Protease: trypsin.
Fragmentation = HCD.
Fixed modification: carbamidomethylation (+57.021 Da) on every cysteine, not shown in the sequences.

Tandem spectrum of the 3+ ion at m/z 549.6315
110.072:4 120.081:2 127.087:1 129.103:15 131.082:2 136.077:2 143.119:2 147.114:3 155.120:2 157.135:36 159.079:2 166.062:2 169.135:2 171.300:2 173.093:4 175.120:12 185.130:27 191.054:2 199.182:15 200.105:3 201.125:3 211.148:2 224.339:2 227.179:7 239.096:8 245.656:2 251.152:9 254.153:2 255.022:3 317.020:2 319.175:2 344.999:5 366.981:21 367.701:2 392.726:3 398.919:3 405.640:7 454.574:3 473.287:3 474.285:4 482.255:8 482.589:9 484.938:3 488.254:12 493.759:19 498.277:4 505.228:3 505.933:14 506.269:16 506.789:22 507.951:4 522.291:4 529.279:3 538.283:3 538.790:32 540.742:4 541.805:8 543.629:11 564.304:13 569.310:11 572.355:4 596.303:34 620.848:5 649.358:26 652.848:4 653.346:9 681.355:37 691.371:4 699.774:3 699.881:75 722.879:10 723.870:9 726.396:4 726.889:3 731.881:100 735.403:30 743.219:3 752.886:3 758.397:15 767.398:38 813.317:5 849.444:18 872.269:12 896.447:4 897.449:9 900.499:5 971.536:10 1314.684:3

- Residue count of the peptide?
  15 residues in total.

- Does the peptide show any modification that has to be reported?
  Yes. On the peptide: oxidation on M8.

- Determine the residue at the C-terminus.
  It is arginine (R).

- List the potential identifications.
  LATGLDGM[Oxidation]RIENKGR
Probability: 0.99

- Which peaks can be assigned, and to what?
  {"y1": 175.120, "y4": 474.285, "y9(2+)": 538.790, "y10(2+)": 596.303, "y11(2+)": 652.848, "y12(2+)": 681.355, "y12(3+)": 454.574, "y13(2+)": 731.881, "y13(3+)": 488.254, "y14(2+)": 767.398, "b2": 185.130, "y9-CH4SO(2+)": 506.789, "y10-CH4SO(2+)": 564.304, "y11-CH4SO(2+)": 620.848, "y12-CH4SO(2+)": 649.358, "y13-CH4SO(2+)": 699.881, "y13-H2O(2+)": 722.879, "y14-CH4SO(2+)": 735.403, "y14-H2O(2+)": 758.397, "a2": 157.135, "precursor-H2O(3+)": 543.629}